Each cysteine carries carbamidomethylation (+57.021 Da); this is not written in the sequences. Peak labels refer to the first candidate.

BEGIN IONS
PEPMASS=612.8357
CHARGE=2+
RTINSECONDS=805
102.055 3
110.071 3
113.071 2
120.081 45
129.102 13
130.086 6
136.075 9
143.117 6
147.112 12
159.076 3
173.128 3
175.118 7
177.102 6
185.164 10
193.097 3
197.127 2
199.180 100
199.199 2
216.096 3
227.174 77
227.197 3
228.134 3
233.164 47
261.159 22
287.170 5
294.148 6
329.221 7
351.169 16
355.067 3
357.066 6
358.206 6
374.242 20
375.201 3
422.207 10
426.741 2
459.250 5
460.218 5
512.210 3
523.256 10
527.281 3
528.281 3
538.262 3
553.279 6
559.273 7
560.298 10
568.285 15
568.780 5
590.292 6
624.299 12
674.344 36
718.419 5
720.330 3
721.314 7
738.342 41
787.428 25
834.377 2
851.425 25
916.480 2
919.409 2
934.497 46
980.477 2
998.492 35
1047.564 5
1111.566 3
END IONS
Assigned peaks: y1 = 147.112, y2 = 294.148, y3 = 351.169, y4 = 422.207, y5 = 523.256, y6 = 624.299, y7 = 738.342, y8 = 851.425, y9 = 998.492, b2 = 227.174, b3 = 374.242, y1-H2O = 129.102, y1-NH3 = 130.086, y3-CH4SO = 287.170, y4-CH4SO = 358.206, y6-CH4SO = 560.298, y7-CH4SO = 674.344, y7-H2O = 720.330, y7-NH3 = 721.314, y8-CH4SO = 787.428, y9-CH4SO = 934.497, y9-H2O = 980.477, a2 = 199.180, int NT = 216.096, int IN = 228.134, int LF-CO = 233.164, int LF = 261.159, int FIN = 375.201, imm. F = 120.081
Top candidate: ILFINTTAGM(ox)K - 99%
Modified residues: oxidation on M10
Calculated mass: 1223.6584 Da
Error: -1.3 ppm
Matched intensity: 80%
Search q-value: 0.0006
Source protein: Bifunctional protein argC, mitochondrial (argC, Q54M18)
Location: 268-278
Protein's organism: Dictyostelium discoideum
Observed mass: 1223.657 Da

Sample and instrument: The study's record names Dictyostelium discoideum and Salmonella enterica subsp. enterica serovar Typhimurium str. 14028S. Sample conditions: fraction: gel slice 4. The proteins were cleaved with trypsin. Fragment spectra were generated by HCD and measured on Q Exactive.